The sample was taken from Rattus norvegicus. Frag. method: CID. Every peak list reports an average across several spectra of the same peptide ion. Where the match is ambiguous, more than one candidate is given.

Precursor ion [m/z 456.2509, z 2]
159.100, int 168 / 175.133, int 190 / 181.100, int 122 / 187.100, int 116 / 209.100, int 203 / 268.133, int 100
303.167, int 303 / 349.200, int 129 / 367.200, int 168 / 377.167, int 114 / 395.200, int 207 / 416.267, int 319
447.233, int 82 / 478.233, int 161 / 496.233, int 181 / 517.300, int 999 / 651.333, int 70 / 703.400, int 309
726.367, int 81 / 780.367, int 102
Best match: Q[Gln->pyro-Glu]PSVTLQR - 0.95
PTMs: cyclisation to pyroglutamate on Q1 | Intensity explained: 75% | Bonds covered: 4 of 7 | Organism: Rattus norvegicus | Order not shown by the fragments: Q1-P2, S3-V4, Q7-R8
Peaks accounted for:
159.100, int 168 "unknown" / 175.133, int 190 "unknown" / 181.100, int 122 "a2" / 187.100, int 116 "unknown" / 209.100, int 203 "b2" / 268.133, int 100 "a3"
303.167, int 303 "y2" / 349.200, int 129 "unknown" / 367.200, int 168 "unknown" / 377.167, int 114 "b4-H2O" / 395.200, int 207 "b4" / 416.267, int 319 "y3"
447.233, int 82 "prec-H2O^2" / 478.233, int 161 "b5-H2O" / 496.233, int 181 "b5" / 517.300, int 999 "y4" / 651.333, int 70 "unknown" / 703.400, int 309 "y6"
726.367, int 81 "unknown" / 780.367, int 102 "unknown"